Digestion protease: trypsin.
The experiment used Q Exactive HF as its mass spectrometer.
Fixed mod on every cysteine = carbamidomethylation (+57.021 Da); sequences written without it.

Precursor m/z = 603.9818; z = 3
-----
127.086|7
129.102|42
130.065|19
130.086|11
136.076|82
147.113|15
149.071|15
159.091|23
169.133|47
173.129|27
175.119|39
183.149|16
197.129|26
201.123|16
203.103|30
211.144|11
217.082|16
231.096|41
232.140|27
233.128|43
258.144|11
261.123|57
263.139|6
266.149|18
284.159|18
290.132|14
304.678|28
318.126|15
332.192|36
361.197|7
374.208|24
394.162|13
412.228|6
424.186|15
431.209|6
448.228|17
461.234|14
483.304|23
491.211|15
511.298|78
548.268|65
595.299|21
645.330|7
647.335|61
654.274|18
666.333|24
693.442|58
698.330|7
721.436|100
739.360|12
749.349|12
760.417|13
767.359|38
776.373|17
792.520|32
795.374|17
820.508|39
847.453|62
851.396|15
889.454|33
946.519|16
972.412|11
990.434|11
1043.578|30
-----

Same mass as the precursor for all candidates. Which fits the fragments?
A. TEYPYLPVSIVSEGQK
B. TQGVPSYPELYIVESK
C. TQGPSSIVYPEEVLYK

Best fit: A
Counting the matched b and y ions gives 14 for A, 1 for B and 1 for C.

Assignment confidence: 99%
Fragment ions: 129.102 y1-H2O, 130.086 y1-NH3, 136.076 immonium Y, 147.113 y1, 203.103 a2, 231.096 b2, 258.144 y2-NH3, 266.149 internal-PVS-H2O, 284.159 internal-PVS, 332.192 y3, 374.208 internal-PYL, 394.162 b3, 424.186 internal-YPY, 461.234 y4, 491.211 b4, 548.268 y5, 647.335 y6, 654.274 b5, 739.360 a6, 749.349 b6-H2O, 760.417 y7, 767.359 b6, 847.453 y8, 946.519 y9, 1043.578 y10